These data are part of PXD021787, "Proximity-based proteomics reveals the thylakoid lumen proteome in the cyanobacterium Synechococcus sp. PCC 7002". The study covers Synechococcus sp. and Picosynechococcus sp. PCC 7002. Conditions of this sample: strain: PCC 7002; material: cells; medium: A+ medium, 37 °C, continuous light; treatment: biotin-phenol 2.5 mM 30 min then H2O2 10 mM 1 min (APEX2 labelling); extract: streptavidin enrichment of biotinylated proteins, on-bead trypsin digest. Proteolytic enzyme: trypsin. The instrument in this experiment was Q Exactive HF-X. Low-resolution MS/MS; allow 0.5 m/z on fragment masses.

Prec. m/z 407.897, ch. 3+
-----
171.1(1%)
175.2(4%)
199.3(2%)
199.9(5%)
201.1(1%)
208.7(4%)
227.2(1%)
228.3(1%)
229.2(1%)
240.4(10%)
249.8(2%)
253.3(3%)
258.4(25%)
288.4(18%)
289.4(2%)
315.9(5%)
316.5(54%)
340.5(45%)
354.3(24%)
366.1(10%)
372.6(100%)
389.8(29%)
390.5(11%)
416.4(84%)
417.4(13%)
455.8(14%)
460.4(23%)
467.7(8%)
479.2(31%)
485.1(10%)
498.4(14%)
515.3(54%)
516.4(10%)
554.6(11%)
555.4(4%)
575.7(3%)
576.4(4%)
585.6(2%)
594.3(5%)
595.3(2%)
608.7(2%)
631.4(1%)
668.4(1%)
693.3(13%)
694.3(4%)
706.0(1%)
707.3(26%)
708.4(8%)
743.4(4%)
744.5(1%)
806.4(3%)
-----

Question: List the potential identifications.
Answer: ILHDPMVQLR (confident)

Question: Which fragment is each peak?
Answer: [(175.2, "y1"), (208.7, "y3²⁺"), (227.2, "b2"), (240.4, "b4²⁺"), (258.4, "y4²⁺"), (354.3, "b6²⁺"), (372.6, "y6²⁺"), (416.4, "y3"), (417.4, "y3 M+1"), (467.7, "b8²⁺"), (479.2, "b4"), (498.4, "y8²⁺"), (515.3, "y4"), (516.4, "y4 M+1"), (576.4, "b5"), (707.3, "b6"), (708.4, "b6 M+1"), (743.4, "y6"), (744.5, "y6 M+1"), (806.4, "b7")]

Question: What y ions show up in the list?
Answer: y1, y3, y4, y6 and y8.